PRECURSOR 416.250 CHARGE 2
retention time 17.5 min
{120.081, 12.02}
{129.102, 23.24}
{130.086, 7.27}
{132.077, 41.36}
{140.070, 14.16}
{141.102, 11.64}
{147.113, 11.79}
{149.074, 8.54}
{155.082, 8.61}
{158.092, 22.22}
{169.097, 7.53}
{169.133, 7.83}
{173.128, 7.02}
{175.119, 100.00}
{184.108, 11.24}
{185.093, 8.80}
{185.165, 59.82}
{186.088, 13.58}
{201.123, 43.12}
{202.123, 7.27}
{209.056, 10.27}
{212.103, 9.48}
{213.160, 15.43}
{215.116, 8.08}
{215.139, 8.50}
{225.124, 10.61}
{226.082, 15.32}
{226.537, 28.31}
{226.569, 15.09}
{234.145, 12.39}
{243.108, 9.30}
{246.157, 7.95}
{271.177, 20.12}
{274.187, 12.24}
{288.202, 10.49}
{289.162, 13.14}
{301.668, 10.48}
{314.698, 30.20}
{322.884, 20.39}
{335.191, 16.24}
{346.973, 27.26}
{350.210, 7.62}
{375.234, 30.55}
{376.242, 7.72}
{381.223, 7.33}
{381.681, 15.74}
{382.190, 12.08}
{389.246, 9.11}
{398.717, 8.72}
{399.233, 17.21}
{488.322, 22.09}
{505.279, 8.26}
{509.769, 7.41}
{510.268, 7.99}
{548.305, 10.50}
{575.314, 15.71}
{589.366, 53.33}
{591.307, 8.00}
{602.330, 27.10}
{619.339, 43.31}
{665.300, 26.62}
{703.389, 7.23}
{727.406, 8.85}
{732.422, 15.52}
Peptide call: VLANVTSK [near certain, 99%]
PTMs: none
Intensity explained: 19%
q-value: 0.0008
Measured neutral mass: 830.485 Da
Order not shown by the fragments: N4-V5
Fragment assignments:
mz,ion
147.113,y1
234.145,y2
335.191,y3
548.305,y5
619.339,y6
732.422,y7
213.160,b2
129.102,y1-H2O
130.086,y1-NH3
185.165,a2

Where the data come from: Sample origin: Fomitopsis pinicola. Proteins were subjected to digestion with trypsin. Mass spectrometer used: Orbitrap Exploris 480.